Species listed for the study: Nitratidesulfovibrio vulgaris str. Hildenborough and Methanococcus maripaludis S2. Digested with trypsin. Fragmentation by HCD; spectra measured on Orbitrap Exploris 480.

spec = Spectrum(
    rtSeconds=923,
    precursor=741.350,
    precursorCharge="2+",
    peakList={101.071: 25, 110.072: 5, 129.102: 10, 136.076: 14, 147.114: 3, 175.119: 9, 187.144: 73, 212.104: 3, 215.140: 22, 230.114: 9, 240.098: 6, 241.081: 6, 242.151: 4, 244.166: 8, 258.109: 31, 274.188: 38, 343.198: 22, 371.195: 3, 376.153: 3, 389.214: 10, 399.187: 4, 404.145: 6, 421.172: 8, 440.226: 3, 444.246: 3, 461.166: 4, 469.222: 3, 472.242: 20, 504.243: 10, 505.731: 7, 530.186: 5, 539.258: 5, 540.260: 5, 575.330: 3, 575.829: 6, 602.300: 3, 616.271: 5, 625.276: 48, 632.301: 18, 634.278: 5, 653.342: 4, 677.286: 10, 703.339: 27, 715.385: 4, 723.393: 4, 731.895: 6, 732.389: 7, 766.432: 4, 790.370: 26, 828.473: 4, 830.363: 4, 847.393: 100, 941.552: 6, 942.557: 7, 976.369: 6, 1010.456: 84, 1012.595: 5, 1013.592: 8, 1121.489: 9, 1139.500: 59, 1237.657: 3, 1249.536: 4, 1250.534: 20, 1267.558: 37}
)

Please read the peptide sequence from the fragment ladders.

The 2+ precursor ion, m/z 741.350, has neutral mass 1480.685 Da.

y ladder, starting at 19.018 for water plus a proton, read from the C-terminus:
y1 175.119: +156.101 = R
y2 274.188: +99.069 = V
y3 389.214: +115.026 = D
y4 504.243: +115.029 = D
y5 632.301: +128.058 = Q
y6 703.339: +71.038 = A
y7 790.370: +87.031 = S
y8 847.393: +57.023 = G
y9 1010.456: +163.063 = Y
y10 1139.500: +129.044 = E
y11 1267.558: +128.058 = Q
Intact peptide (MH+) less the final y ion: 214.13 = possibly L/I + T (order not shown)

Starting from a proton (1.007), the b series reads from the N-terminus:
b2 215.140: +214.133 = possibly L/I + T (order not shown)
b3 343.198: +128.058 = Q
b4 472.242: +129.044 = E

Combined: {214.133}QEYGSAQDDVR. These steps give only the mass of each gap.

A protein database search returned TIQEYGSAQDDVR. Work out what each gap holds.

TI weighs 214.132, for the gap of 214.133.
Total: 1480.679 Da calculated, 1480.685 Da from the precursor.

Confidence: 0.99
Marked peaks: {"y1 +R": 175.119, "y2 +V": 274.188, "y3 +D": 389.214, "y4 +D": 504.243, "y5 +Q": 632.301, "y6 +A": 703.339, "y7 +S": 790.370, "y8 +G": 847.393, "y9 +Y": 1010.456, "y9(2+)": 505.731, "y10 +E": 1139.500, "y11 +Q": 1267.558, "y11(2+)": 634.278, "b2 +TI": 215.140, "b3 +Q": 343.198, "b4 +E": 472.242, "y8-NH3": 830.363, "y10-H2O": 1121.489, "y11-H2O": 1249.536, "y11-NH3": 1250.534, "y11-H2O(2+)": 625.276, "a2": 187.144, "a4": 444.246, "internal-QE-CO": 230.114, "internal-QE-H2O": 240.098, "internal-IQ": 242.151, "internal-QE": 258.109, "internal-IQE": 371.195, "internal-QEY": 421.172, "Imm-Q": 101.071, "Imm-Y": 136.076}